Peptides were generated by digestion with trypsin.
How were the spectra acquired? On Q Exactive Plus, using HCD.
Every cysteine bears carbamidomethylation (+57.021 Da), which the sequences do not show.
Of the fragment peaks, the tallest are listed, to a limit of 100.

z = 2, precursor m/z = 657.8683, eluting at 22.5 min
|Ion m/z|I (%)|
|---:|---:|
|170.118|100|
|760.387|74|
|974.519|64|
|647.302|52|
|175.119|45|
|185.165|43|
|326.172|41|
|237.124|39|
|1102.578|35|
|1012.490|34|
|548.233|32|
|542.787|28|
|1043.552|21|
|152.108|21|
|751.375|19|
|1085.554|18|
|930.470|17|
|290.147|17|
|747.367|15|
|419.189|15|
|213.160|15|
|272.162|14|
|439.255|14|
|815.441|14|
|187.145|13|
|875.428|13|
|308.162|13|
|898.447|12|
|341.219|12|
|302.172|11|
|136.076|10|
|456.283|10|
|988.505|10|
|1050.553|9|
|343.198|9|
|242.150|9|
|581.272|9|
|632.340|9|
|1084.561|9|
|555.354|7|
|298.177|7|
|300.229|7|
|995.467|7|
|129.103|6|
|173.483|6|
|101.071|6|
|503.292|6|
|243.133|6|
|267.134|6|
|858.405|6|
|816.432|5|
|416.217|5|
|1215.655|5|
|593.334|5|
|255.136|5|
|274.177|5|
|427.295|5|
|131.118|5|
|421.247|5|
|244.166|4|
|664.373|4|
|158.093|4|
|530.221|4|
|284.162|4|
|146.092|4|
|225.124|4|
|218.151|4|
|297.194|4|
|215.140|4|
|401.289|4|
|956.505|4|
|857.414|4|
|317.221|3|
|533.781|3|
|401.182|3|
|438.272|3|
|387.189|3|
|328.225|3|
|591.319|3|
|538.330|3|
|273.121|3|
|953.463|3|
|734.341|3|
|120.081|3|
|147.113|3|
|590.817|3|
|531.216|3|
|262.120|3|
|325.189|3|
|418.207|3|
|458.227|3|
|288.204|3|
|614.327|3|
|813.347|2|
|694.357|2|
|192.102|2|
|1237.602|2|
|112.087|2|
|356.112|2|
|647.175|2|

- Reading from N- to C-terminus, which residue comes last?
  R, arginine.

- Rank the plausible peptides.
  VLQK[hydroxyisobutyryl]LVEEDR (probable)

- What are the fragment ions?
  m/z 101.071: imm. Q
m/z 112.087: imm. R-NH3
m/z 158.093: y1-NH3
m/z 175.119: y1
m/z 185.165: a2
m/z 213.160: b2
m/z 242.150: internal LQ
m/z 273.121: y2-NH3
m/z 290.147: y2
m/z 300.229: internal K[hydroxyisobutyryl]L-CO
m/z 328.225: internal K[hydroxyisobutyryl]L
m/z 341.219: b3
m/z 343.198: internal QK[hydroxyisobutyryl]
m/z 401.182: y3-H2O
m/z 419.189: y3
m/z 427.295: internal K[hydroxyisobutyryl]LV
m/z 456.283: internal LQK[hydroxyisobutyryl]
m/z 530.221: y4-H2O
m/z 538.330: b4-NH3
m/z 542.787: y8-H2O++
m/z 548.233: y4
m/z 555.354: b4
m/z 647.302: y5
m/z 760.387: y6
m/z 956.505: y7-H2O
m/z 974.519: y7
m/z 1084.561: y8-H2O
m/z 1085.554: y8-NH3
m/z 1102.578: y8
m/z 1215.655: y9